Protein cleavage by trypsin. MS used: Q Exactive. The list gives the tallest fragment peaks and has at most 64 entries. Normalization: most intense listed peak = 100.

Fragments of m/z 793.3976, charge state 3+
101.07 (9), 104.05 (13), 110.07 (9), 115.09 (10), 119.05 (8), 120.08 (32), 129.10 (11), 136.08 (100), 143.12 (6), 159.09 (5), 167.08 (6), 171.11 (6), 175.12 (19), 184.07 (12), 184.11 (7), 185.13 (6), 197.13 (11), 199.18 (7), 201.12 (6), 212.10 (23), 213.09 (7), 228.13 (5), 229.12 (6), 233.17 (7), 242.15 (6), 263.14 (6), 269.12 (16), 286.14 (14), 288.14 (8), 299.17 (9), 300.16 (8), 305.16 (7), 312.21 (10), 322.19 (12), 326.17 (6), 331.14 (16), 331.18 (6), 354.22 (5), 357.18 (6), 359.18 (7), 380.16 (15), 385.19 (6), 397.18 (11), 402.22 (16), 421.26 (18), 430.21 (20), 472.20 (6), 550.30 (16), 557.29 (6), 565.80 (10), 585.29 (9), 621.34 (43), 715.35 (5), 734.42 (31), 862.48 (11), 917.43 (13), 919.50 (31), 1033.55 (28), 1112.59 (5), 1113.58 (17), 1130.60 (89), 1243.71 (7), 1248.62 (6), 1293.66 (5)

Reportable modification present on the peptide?
None to report.

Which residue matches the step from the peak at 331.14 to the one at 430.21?
The two peaks differ by 99.07; this matches valine (V), residue mass 99.07.

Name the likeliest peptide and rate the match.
{"AAMGVIGDLADAYPNGQLAEVFR": "confident"}

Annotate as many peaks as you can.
{"Imm-Q": 101.07, "Imm-M": 104.05, "a2": 115.09, "Imm-F": 120.08, "Imm-Y": 136.08, "internal-IG-CO": 143.12, "internal-IG": 171.11, "y1": 175.12, "internal-PN-CO": 184.11, "internal-LA": 185.13, "internal-DL-CO": 201.12, "internal-PN": 212.10, "internal-DL": 229.12, "internal-QL": 242.15, "internal-PNG": 269.12, "internal-IGD": 286.14, "internal-MGV": 288.14, "internal-GQL": 299.17, "internal-DLA": 300.16, "y2-NH3": 305.16, "y2": 322.19, "b4": 331.14, "internal-GDLA": 357.18, "internal-AMGV": 359.18, "internal-PNGQ": 397.18, "a5": 402.22, "y3": 421.26, "b5": 430.21, "y4": 550.30, "y10-NH3²⁺": 557.29, "y10²⁺": 565.80, "y5": 621.34, "b8": 715.35, "y6": 734.42, "y7": 862.48, "y8": 919.50, "y9": 1033.55, "y10-H2O": 1112.59, "y10-NH3": 1113.58, "y10": 1130.60, "y11": 1293.66}

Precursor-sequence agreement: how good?
The m/z should be 793.3985 in theory, so the error is -1.1 ppm.

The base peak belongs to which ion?
The peak at m/z 136.08 belongs to Imm-Y, i.e. the immonium ion of tyrosine.

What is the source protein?
Importin-95 (NCU02011, Q7SFM1), residues 809 to 831.

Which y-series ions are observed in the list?
y1, y2, y3, y4, y5, y6, y7, y8, y9, y10 and y11.